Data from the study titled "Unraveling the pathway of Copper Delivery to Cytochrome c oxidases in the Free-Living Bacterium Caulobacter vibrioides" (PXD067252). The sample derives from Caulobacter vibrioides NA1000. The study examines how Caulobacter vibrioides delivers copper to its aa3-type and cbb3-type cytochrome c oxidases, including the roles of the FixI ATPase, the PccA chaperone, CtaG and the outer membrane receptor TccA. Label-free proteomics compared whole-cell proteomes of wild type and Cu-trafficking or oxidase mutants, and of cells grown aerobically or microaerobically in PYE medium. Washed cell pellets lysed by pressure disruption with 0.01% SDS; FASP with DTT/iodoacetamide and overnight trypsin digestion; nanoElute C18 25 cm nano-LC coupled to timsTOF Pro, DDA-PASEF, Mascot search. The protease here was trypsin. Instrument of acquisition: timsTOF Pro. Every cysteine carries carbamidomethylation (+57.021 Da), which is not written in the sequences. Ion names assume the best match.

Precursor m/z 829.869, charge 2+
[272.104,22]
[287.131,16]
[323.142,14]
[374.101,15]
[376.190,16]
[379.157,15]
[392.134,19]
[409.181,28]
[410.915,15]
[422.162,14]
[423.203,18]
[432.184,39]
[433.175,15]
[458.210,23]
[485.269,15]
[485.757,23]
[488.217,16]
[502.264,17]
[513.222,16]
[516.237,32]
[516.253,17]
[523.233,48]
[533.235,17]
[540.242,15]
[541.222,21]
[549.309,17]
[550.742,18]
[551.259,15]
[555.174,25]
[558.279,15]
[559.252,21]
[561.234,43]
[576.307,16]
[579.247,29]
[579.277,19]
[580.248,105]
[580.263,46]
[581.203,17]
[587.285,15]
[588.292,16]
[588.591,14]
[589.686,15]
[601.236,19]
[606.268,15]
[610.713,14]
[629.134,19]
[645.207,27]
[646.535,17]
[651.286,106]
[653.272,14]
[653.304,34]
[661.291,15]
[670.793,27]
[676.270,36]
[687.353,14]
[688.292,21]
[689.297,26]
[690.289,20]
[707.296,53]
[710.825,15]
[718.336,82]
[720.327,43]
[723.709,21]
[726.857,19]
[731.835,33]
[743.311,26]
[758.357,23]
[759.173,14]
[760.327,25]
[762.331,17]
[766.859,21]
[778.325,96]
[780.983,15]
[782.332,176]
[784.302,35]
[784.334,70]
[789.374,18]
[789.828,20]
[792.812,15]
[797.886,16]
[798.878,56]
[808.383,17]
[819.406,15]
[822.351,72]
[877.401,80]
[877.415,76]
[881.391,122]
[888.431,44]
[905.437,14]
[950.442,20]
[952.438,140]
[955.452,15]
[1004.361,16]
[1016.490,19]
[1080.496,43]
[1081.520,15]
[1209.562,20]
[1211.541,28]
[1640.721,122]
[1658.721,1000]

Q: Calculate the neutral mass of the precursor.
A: With 1.00728 as the proton mass, (m/z − 1.00728) × 2 = 1657.723 Da.

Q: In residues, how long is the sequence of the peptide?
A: It has 16 residues.

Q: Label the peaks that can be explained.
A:
409.18: y3
523.23: y4
580.25: y5
651.29: y6
782.33: y7
881.39: y8
952.44: y9
1080.50: y10
379.16: b4
579.25: b6
707.30: b7
778.33: b8
877.40: b9
516.25: y5-CH4SO
587.29: y6-CH4SO
888.43: y9-CH4SO
1016.49: y10-CH4SO
710.83: y14-H2O^2
432.18: b5-H2O
561.23: b6-H2O
689.30: b7-H2O
760.33: b8-H2O
1658.72: parent

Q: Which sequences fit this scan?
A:
- YGTGAEQAVMAGNSM[+15.9949]R 0.99